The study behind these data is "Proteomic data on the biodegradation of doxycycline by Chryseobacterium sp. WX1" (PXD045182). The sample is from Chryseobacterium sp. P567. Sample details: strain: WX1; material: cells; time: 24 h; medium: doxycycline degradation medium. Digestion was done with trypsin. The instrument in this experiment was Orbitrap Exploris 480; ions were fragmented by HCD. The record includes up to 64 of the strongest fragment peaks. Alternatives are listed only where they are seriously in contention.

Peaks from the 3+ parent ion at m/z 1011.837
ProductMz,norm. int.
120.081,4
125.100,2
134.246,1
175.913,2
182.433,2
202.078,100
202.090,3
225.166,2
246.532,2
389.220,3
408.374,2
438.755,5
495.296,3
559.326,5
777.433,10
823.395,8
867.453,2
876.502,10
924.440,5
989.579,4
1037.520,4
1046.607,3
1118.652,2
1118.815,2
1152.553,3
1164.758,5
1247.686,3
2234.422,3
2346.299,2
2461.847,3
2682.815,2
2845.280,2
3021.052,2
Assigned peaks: 823.395 = y7 | 924.440 = y8 +T | 1037.520 = y9 +I | 1152.553 = y10 +D | 777.433 = b5 | 876.502 = b6 +V | 989.579 = b7 +I | 1046.607 = b8 +G | 120.081 = imm(F)
Peptide call: (tmt)-GFITEVIGAEFVEEMDITPESSFTR
How sure: 0.90
Modified residues: a TMT 6/10/11-plex tag on the N-terminus | Monoisotopic mass: 3032.4892 Da | Measured neutral mass: 3032.489 Da